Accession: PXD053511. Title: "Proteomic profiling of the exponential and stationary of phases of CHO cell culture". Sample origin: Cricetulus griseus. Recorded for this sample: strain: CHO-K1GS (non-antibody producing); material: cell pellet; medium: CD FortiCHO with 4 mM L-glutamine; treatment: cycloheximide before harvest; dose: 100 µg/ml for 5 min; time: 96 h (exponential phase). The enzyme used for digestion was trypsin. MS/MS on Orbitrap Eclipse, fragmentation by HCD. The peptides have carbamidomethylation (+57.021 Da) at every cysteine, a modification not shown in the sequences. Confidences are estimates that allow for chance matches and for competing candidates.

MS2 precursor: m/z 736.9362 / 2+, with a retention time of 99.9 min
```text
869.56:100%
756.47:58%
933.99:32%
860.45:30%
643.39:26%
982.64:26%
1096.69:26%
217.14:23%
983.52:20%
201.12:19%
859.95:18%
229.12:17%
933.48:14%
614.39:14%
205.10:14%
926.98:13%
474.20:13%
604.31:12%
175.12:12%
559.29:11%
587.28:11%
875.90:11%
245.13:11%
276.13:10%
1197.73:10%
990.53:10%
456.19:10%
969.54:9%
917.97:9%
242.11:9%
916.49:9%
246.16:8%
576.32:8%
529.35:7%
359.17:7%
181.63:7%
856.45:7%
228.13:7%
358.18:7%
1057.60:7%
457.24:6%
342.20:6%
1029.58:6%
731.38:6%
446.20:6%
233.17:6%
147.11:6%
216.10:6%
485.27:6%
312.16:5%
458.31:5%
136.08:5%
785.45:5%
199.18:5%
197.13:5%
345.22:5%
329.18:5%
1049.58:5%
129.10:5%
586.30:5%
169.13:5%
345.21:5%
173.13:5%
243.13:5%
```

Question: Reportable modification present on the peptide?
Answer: No modifications to list.

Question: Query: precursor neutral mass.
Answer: Computed: 1471.858 Da. Method: (m/z − 1.00728) × 2.

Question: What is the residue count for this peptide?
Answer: Its length is 14 residues.

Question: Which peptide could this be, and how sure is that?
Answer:
1. FGATNIILNALVAR (confidence 99%)

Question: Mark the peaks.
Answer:
869.56,y8
756.47,y7
643.39,y6
982.64,y9
1096.69,y10
205.10,b2
474.20,b5-17
604.31,b6
175.12,y1
587.28,b6-17
276.13,b3
1197.73,y11
246.16,y2
576.32,a6
529.35,y5
359.17,b4-18
228.13,int(NI)
216.10,int(TN)
458.31,y4
345.22,y3
329.18,int(TNI)
586.30,b6-18